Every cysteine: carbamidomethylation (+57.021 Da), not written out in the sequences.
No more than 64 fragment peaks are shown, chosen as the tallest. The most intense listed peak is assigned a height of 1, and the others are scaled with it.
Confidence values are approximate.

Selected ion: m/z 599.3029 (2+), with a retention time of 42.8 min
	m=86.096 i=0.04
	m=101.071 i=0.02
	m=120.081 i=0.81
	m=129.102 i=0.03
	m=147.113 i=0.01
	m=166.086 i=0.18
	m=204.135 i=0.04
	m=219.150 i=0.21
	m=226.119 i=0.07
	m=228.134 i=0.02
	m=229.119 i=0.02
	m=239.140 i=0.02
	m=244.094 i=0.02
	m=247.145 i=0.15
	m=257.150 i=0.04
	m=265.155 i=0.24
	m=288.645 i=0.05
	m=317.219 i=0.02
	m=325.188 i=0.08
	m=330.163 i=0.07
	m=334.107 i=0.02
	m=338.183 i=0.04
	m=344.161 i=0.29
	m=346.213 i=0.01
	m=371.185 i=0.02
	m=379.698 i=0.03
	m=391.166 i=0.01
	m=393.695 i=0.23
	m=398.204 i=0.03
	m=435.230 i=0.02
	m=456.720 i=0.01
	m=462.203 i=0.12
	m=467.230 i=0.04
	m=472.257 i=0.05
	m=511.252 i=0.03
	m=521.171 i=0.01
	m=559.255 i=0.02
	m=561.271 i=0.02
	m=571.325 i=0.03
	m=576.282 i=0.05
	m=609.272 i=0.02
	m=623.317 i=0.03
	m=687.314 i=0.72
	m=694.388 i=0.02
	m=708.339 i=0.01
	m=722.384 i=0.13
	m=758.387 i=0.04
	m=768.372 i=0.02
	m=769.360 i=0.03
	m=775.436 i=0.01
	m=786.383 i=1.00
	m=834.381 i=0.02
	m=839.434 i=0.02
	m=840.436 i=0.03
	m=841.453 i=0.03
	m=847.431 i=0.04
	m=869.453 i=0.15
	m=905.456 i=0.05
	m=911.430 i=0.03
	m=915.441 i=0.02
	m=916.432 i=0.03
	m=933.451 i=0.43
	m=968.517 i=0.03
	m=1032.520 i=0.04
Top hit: KM[+15.9949]DAPQVFVF
Posterior probability: 0.99
Matched intensity: 83%; Precursor neutral mass: 1196.591 Da; Peptide ends: one end was not made by the enzyme; Order taken from the database: K1-D3
Peak identities:
- b7, 786.383
- imm. F, 120.081
- b6, 687.314
- b8, 933.451
- b6(2+), 344.161
- y2, 265.155
- b7(2+), 393.695
- y1, 166.086
- b8-CH4SO, 869.453
- y2-H2O, 247.145
- b7-CH4SO, 722.384
- b4, 462.203
- internal PQV, 325.188
- internal PQ, 226.119
- internal PQVF, 472.257
- a8, 905.456
- b9, 1032.520
- a7, 758.387
- b8(2+), 467.230
- internal PQVFV, 571.325
- b9-CH4SO, 968.517
- b4-CH4SO, 398.204
- b6-CH4SO, 623.317
- b7-NH3, 769.360
- b8-NH3, 916.432
- b5, 559.255
- imm. Q, 101.071
- b8-H2O, 915.441
- b7-H2O, 768.372
- internal M[+15.9949]DA, 334.107
- internal QV, 228.134
- internal VFV, 346.213
- b3, 391.166

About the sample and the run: Sample source (organism): Prevotella intermedia ATCC 25611 = DSM 20706. Recorded for this sample: strain: ATCC 25611. Digestion was done with trypsin. These spectra were measured on Orbitrap Fusion Lumos.